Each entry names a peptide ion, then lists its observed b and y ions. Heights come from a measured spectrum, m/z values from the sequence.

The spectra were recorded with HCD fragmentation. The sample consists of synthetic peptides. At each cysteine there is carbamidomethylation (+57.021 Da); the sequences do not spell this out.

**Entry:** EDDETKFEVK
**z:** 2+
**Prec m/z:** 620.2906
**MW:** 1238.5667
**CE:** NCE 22
ProductMz | I(rel) | Ion
---: | ---: | ---:
147.113 | 54 | y1
245.077 | 11 | b2
246.181 | 71 | y2
360.104 | 8 | b3
375.224 | 11 | y3
440.742 | 7 | y7^2
489.146 | 11 | b4
497.704 | 3 | b8^2
498.256 | 100 | y8^2
522.292 | 22 | y4
555.769 | 45 | y9^2
590.194 | 10 | b5
650.387 | 17 | y5
718.289 | 7 | b6
751.435 | 31 | y6
865.357 | 8 | b7
880.477 | 12 | y7
994.400 | 55 | b8
1093.468 | 40 | b9
1110.531 | 6 | y9

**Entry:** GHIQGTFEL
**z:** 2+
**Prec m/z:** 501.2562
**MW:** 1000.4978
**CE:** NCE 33
ProductMz | I(rel) | Ion
---: | ---: | ---:
132.102 | 100 | y1
195.088 | 47 | b2
261.145 | 7 | y2
297.653 | 4 | b6^2
308.172 | 49 | b3
436.230 | 28 | b4
493.252 | 16 | b5
594.299 | 58 | b6
741.368 | 37 | b7
870.410 | 33 | b8

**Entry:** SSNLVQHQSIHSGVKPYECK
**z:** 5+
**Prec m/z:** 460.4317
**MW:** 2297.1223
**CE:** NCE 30
ProductMz | I(rel) | Ion
---: | ---: | ---:
147.113 | 21 | y1
175.071 | 54 | b2
289.114 | 3 | b3
307.143 | 68 | y2
348.655 | 55 | y5^2
402.198 | 31 | b4
412.702 | 10 | y6^2
436.186 | 13 | y3
468.903 | 3 | y12^3
490.747 | 11 | y8^2
511.589 | 7 | y13^3
534.263 | 62 | y9^2
557.275 | 97 | y14^3
599.249 | 27 | y4
599.962 | 17 | y15^3
602.793 | 41 | y10^2
616.313 | 6 | b11^2
621.655 | 13 | b17^3
632.984 | 65 | y16^3
659.335 | 14 | y11^2
659.829 | 6 | b12^2
664.669 | 3 | b18^3
670.679 | 28 | y17^3
696.302 | 100 | y5
702.851 | 28 | y12^2
708.693 | 4 | y18^3
737.873 | 6 | b14^2
766.880 | 37 | y13^2
824.397 | 18 | y6
835.409 | 42 | y14^2
899.439 | 4 | y15^2
980.487 | 8 | y8
981.475 | 7 | b9
1067.519 | 21 | y9

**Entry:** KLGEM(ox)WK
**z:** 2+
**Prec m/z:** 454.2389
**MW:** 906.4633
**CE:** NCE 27
ProductMz | I(rel) | Ion
---: | ---: | ---:
147.113 | 10 | y1
242.186 | 9 | b2
333.192 | 8 | y2
390.191 | 2 | y6^2
428.250 | 2 | b4
480.228 | 8 | y3
575.286 | 4 | b5
609.270 | 3 | y4
666.292 | 100 | y5
761.365 | 10 | b6
779.376 | 87 | y6

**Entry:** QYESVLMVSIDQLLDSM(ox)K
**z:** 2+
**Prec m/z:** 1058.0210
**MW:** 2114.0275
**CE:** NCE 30
ProductMz | I(rel) | Ion
---: | ---: | ---:
147.113 | 16 | y1
292.129 | 82 | b2
294.148 | 23 | y2
381.180 | 56 | y3
421.172 | 71 | b3
496.207 | 55 | y4
508.204 | 15 | b4
607.272 | 18 | b5
609.291 | 43 | y5
720.356 | 35 | b6
722.375 | 42 | y6
850.434 | 20 | y7
851.397 | 14 | b7
965.461 | 54 | y8
1078.545 | 15 | y9
1165.577 | 100 | y10
1264.645 | 64 | y11
1395.686 | 45 | y12
1508.770 | 42 | y13

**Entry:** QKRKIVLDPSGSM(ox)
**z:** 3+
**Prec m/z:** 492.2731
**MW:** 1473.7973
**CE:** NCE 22
ProductMz | I(rel) | Ion
---: | ---: | ---:
166.053 | 100 | y1
253.085 | 25 | y2
310.107 | 10 | y3
377.258 | 2 | b6^2
433.800 | 4 | b7^2
491.314 | 28 | b8^2
494.192 | 9 | y5
539.840 | 2 | b9^2
583.356 | 20 | b10^2
611.867 | 48 | b11^2
655.383 | 92 | b12^2
981.620 | 1 | b8

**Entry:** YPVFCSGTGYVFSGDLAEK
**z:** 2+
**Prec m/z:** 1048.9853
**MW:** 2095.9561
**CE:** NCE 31
ProductMz | I(rel) | Ion
---: | ---: | ---:
147.113 | 23 | y1
261.123 | 100 | b2
276.155 | 26 | y2
347.193 | 41 | y3
360.192 | 50 | b3
460.277 | 34 | y4
507.260 | 28 | b4
575.304 | 5 | y5
632.325 | 27 | y6
667.291 | 14 | b5
719.357 | 51 | y7
754.323 | 5 | b6
866.425 | 61 | y8
965.494 | 33 | y9
967.454 | 6 | y18^2
969.413 | 10 | b9
1128.557 | 11 | y10
1132.477 | 14 | b10
1185.579 | 30 | y11
1231.545 | 21 | b11
1286.626 | 14 | y12
1343.648 | 24 | y13
1430.680 | 38 | y14
1590.710 | 20 | y15
1637.694 | 4 | b15
1737.779 | 17 | y16

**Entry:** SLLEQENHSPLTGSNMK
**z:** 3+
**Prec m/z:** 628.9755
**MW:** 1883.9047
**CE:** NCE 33
ProductMz | I(rel) | Ion
---: | ---: | ---:
147.113 | 21 | y1
201.123 | 96 | b2
278.153 | 13 | y2
314.207 | 13 | b3
392.196 | 7 | y3
424.221 | 6 | y8^2
443.250 | 3 | b4
479.228 | 5 | y4
536.250 | 29 | y5
571.309 | 4 | b5
593.288 | 7 | y11^2
637.297 | 37 | y6
657.809 | 10 | y12^2
700.351 | 2 | b6
721.838 | 21 | y13^2
786.360 | 54 | y14^2
842.902 | 100 | y15^2
847.434 | 56 | y8
899.444 | 3 | y16^2
934.466 | 29 | y9
951.453 | 2 | b8
1038.485 | 3 | b9
1071.525 | 9 | y10
1185.568 | 4 | y11
1314.611 | 2 | y12

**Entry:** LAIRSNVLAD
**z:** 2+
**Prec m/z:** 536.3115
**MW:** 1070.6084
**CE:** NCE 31
ProductMz | I(rel) | Ion
---: | ---: | ---:
134.045 | 15 | y1
185.128 | 13 | b2
205.082 | 43 | y2
318.166 | 5 | y3
328.198 | 5 | b6^2
377.732 | 18 | b7^2
434.274 | 4 | b8^2
454.314 | 2 | b4
469.793 | 2 | b9^2
655.389 | 16 | b6
754.457 | 100 | b7
774.410 | 2 | y7
867.541 | 60 | b8
887.495 | 5 | y8
938.578 | 4 | b9
958.532 | 2 | y9

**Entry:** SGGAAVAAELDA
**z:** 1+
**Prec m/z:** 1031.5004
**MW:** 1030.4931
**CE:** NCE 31
ProductMz | I(rel) | Ion
---: | ---: | ---:
202.082 | 12 | b3
273.119 | 23 | b4
318.166 | 6 | y3
344.156 | 100 | b5
443.225 | 59 | b6
514.262 | 40 | b7
585.299 | 35 | b8
714.342 | 28 | b9

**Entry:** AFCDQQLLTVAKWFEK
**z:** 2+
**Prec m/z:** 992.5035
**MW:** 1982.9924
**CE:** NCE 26
ProductMz | I(rel) | Ion
---: | ---: | ---:
147.113 | 19 | y1
219.113 | 5 | b2
276.155 | 30 | y2
379.143 | 23 | b3
423.224 | 44 | y3
494.170 | 10 | b4
609.303 | 62 | y4
622.229 | 19 | b5
737.398 | 48 | y5
745.922 | 26 | y12^2
750.288 | 31 | b6
803.435 | 23 | y13^2
808.435 | 84 | y6
863.372 | 46 | b7
883.451 | 100 | y14^2
907.504 | 38 | y7
956.985 | 10 | y15^2
976.456 | 24 | b8
1008.551 | 97 | y8
1077.503 | 10 | b9
1121.635 | 84 | y9
1176.572 | 9 | b10
1234.719 | 45 | y10
1362.778 | 24 | y11
1561.783 | 8 | b13
1708.852 | 5 | b14

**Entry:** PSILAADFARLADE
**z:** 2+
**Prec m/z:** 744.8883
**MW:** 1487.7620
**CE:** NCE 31
ProductMz | I(rel) | Ion
---: | ---: | ---:
185.092 | 69 | b2
298.176 | 83 | b3
334.124 | 4 | y3
411.260 | 28 | b4
482.297 | 9 | b5
578.330 | 4 | b11^2
674.347 | 15 | y6
815.430 | 1 | b8
1007.479 | 58 | y9
1078.516 | 100 | y10
1155.652 | 7 | b11
1191.600 | 63 | y11
1304.684 | 18 | y12
1391.717 | 19 | y13